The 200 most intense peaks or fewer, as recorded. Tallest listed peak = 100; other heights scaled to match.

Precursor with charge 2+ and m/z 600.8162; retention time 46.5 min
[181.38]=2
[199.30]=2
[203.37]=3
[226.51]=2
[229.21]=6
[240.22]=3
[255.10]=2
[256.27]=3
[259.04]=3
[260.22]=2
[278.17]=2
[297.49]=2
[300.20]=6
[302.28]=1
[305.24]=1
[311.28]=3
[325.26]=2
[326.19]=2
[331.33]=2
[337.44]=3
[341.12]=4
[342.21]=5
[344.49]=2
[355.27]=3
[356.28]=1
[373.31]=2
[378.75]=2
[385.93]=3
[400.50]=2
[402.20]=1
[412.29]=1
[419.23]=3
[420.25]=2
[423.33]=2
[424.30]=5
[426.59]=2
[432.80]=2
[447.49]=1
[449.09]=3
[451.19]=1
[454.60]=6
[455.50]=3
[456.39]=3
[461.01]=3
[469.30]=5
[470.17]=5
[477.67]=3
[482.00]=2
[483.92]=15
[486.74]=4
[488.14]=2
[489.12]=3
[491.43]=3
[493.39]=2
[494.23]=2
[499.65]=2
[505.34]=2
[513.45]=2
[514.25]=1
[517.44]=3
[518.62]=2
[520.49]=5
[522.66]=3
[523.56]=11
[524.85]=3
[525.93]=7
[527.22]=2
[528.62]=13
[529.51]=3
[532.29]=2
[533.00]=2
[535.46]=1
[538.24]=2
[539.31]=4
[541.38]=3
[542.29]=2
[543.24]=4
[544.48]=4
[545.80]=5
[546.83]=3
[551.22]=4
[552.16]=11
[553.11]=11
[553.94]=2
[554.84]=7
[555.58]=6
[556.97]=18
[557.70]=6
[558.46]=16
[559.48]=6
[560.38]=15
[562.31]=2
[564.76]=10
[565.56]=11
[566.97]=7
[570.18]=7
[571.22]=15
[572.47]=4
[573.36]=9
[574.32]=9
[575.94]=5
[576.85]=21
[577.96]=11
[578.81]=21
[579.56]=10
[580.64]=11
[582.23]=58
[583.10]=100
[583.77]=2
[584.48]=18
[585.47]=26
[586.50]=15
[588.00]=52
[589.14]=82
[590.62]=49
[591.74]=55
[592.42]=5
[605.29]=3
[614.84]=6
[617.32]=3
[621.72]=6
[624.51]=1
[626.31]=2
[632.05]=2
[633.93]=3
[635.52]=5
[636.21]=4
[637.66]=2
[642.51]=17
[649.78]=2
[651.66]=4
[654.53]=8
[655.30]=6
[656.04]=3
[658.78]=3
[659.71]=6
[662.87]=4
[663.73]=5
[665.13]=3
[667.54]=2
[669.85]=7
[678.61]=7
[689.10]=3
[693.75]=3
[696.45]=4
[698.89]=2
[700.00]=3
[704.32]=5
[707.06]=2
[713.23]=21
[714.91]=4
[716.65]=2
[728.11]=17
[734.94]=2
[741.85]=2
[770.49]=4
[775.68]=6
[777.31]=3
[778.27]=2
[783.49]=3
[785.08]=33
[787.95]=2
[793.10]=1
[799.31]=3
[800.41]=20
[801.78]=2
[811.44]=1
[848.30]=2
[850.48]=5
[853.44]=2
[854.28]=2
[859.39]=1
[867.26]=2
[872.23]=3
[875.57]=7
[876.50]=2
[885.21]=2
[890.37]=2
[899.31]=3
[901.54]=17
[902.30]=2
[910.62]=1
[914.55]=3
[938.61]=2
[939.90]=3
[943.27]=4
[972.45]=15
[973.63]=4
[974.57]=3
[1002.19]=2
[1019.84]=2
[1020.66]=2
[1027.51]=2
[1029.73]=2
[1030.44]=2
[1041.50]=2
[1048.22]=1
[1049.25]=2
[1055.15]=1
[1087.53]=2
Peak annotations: y2 (240.22), y3 (311.28), y4 (424.30), y6 (642.51), y7 (713.23), y8 (800.41), y9 (901.54), y10 (972.45), b2 (229.21), b3 (300.20), b5 (488.14), b8 (777.31), b9 (890.37), b5-H2O (470.17), b11-H2O (1030.44), prec-H2O 2+ (591.74), y10 iso1 (973.63)
Best match: IDATSASMLASK(+6)
P(correct): 0.85
Calculated monoisotopic mass: 1199.6163 Da; Error: +1.3 ppm; Bond coverage: 8 of 11; Source protein: Protein disulfide-isomerase A4 (Pdia4, P08003); Position in protein: 113-124; Species: Mus musculus; Order taken from the database: I1-D2, S7-M8, S11-K12

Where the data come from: The specimen is from Mus musculus. The sample: strain: TtT/GF; material: cultured cells; silac mix: vehicle (light) and TGFβ (heavy); fraction: fraction 11. The digestion used trypsin. Run on LTQ Orbitrap. Fragment tolerance: 0.5 m/z.